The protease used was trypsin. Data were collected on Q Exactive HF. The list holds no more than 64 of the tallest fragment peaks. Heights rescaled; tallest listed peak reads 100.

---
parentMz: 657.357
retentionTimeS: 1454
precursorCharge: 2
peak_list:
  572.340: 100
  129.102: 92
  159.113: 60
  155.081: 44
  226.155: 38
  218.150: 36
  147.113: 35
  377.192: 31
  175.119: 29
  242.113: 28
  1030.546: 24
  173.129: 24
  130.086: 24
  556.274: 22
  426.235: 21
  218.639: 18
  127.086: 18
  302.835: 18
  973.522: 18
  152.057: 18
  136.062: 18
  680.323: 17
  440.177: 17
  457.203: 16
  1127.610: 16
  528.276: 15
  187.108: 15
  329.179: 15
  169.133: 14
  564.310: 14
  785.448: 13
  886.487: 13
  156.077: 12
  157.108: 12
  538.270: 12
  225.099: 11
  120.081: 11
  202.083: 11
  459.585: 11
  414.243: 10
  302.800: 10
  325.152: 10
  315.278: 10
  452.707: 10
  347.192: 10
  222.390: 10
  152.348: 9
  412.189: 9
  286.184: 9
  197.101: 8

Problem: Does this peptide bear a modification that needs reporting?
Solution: Negative.

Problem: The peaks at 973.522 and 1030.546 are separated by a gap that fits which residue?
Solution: The two peaks differ by 57.024; this matches glycine (G), residue mass 57.021.

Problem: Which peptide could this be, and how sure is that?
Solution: SVPGSTNVPKEAK
Assignment confidence: secure
Other candidates: none close

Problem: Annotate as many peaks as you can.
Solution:
y1-H2O	129.102
y1-NH3	130.086
y1	147.113
a2	159.113
b2	187.108
y2	218.150
PGS internal	242.113
y3-H2O	329.179
y3	347.192
PKEA internal	426.235
PGSTN internal	457.203
PGSTNV internal	556.274
y11²⁺	564.310
y5	572.340
y7	785.448
y8	886.487
y9	973.522
y10	1030.546
y11	1127.610

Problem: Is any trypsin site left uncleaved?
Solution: 1: after K10.

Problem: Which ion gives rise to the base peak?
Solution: The signal at m/z 572.340 corresponds to y5, namely the last 5 residues (PKEAK), charge 1+.

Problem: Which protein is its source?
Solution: Transmembrane protein 69 (IFM46972_06547, A0A8H3NXS2, Aspergillus udagawae), residues 67 to 79; the same sequence is also encoded elsewhere (other genes: 3).